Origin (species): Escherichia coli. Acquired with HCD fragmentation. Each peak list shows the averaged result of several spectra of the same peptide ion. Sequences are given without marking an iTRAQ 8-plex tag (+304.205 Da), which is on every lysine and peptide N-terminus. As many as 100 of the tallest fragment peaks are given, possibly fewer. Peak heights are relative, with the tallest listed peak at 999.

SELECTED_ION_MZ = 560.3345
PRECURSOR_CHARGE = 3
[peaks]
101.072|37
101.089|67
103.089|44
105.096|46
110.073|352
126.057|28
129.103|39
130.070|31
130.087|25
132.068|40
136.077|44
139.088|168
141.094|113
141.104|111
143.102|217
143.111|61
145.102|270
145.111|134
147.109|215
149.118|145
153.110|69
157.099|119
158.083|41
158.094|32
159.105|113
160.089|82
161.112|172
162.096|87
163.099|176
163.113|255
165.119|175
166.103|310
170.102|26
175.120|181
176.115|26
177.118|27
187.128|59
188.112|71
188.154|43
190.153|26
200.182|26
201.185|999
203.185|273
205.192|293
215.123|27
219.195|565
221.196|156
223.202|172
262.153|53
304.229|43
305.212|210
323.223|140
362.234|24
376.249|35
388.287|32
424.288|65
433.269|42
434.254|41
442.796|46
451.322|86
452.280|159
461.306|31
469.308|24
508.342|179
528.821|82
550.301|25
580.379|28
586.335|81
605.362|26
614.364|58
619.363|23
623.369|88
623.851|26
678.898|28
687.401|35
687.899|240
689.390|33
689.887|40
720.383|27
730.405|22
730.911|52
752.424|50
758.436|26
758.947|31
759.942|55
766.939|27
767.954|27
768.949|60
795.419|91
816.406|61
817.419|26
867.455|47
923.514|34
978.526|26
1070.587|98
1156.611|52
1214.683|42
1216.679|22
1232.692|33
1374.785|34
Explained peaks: whole tag at 305.212, a1 at 424.288, b2++ at 442.796, y1 at 451.322, b1 at 452.280, y2 at 508.342, b4++ at 528.821, b5++ at 586.335, y3-H2O at 605.362, y6++ at 614.364, y3 at 623.369, y4-H2O at 720.383, y5 at 795.419
Candidate: FKGDDGK
Est. probability: 0.90
Modified residues: only the fixed ones | Calculated mass: 1677.9818 Da | Intensity explained: 12% | Order not shown by the fragments: G3-D4